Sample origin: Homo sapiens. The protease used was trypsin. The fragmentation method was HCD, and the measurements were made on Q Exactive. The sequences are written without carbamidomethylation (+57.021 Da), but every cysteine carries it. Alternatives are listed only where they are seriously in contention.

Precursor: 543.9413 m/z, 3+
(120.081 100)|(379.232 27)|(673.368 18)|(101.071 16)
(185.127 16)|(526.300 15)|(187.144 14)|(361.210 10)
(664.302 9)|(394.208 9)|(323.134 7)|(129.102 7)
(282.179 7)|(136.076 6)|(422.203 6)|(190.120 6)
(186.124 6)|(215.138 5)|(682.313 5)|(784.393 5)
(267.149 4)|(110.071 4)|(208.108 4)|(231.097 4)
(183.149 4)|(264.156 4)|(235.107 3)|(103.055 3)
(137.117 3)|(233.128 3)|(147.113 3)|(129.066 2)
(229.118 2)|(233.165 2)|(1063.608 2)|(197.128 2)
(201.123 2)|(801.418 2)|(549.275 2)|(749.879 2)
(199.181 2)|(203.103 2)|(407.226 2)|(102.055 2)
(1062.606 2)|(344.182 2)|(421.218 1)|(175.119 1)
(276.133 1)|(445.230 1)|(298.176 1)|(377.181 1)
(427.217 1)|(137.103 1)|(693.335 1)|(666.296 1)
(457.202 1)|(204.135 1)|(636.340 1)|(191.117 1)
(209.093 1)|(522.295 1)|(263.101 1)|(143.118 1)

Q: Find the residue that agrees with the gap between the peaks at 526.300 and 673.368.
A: Subtraction gives 147.068, which matches the residue mass of phenylalanine (F) (147.068).

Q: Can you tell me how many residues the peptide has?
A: Number of residues: 13.

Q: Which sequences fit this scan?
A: QPNVQDFQFFPPR(+10.01)
Match confidence: near certain, 99%

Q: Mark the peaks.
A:
185.127 → y1
282.179 → y2
379.232 → y3
190.120 → y3^2
526.300 → y4
673.368 → y5
682.313 → b6
784.393 → y6-NH3
208.108 → b2-H2O
209.093 → b2-NH3
323.134 → b3-NH3
421.218 → b4-H2O
422.203 → b4-NH3
549.275 → b5-H2O
664.302 → b6-H2O
101.071 → a1
235.107 → internal DF-CO
263.101 → internal DF
276.133 → internal FQ
457.202 → internal NVQD
120.081 → Imm-F

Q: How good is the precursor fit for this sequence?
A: Expected m/z 543.9398; deviation +2.8 ppm.

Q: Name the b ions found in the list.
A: b6.

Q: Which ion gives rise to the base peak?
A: It is Imm-F at m/z 120.081: the immonium ion of phenylalanine.

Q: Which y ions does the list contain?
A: y1, y2, y3, y4 and y5.